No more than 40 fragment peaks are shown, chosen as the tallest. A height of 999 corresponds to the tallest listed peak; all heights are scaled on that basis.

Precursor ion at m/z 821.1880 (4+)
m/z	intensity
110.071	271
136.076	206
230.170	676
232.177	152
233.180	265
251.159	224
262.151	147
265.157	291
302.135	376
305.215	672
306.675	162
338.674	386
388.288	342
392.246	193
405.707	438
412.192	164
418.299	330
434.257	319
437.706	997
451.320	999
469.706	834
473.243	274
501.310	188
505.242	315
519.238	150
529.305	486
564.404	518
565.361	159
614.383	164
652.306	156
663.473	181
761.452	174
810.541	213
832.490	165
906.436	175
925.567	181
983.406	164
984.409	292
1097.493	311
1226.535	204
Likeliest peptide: (tmtpro)-SHM(ox)M(ox)DVQGSTQDSAIK(tmtpro)DFVLK(tmtpro) (confident)
Formula: C123[13C]21H236N30[15N]6O45S2
Bonds covered: 11 of 20
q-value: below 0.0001
Source protein: Protein disulfide-isomerase A4 (PDIA4, P13667)
Residues: 371-391
Species: Homo sapiens
Precursor neutral mass: 3280.723 Da
Interpreted peaks: 110.071 imm. H | 265.157 b2^2+ | 305.215 intact tag | 338.674 b3^2+ | 392.246 b1 | 412.192 b4^2+ | 451.320 y1 | 469.706 b5^2+ | 501.310 a2 | 519.238 b6^2+ | 529.305 b2 | 564.404 y2 | 663.473 y3 | 810.541 y4 | 925.567 y5

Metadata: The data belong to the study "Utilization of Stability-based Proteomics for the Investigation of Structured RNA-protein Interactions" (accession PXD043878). The sample analysed here came from Homo sapiens. The proteins underwent trypsin digestion. Setup: Orbitrap Exploris 480, HCD.